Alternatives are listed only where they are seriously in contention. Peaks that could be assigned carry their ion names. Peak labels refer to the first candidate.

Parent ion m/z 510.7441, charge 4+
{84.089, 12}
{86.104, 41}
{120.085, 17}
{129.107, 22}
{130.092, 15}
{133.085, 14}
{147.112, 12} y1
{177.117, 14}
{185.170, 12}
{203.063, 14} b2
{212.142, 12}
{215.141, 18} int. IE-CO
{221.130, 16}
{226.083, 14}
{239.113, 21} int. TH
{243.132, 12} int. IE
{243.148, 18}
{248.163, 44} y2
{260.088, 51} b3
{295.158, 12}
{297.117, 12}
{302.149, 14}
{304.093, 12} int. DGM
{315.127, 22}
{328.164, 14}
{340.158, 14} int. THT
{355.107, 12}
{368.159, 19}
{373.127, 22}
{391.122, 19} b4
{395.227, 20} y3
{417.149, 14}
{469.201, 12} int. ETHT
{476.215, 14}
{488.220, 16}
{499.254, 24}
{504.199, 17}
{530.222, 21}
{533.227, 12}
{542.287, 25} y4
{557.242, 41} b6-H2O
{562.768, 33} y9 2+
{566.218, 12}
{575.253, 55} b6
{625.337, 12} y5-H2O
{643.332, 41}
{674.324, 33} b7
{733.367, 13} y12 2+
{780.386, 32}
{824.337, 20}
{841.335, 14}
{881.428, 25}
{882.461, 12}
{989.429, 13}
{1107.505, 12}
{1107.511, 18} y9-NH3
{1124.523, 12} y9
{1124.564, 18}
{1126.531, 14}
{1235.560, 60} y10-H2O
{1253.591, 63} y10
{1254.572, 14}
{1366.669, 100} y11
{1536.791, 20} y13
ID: SDGMLAVIENETHTFFTK
How sure: 0.99
Other possibilities: none found
PTMs: none | Calculated mass: 2038.9670 Da | Cleavages seen: 12 of 17 | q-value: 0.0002

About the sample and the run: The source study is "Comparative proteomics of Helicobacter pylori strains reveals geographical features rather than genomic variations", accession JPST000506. Sample details: organism: Helicobacter pylori. Proteolysis was carried out with trypsin.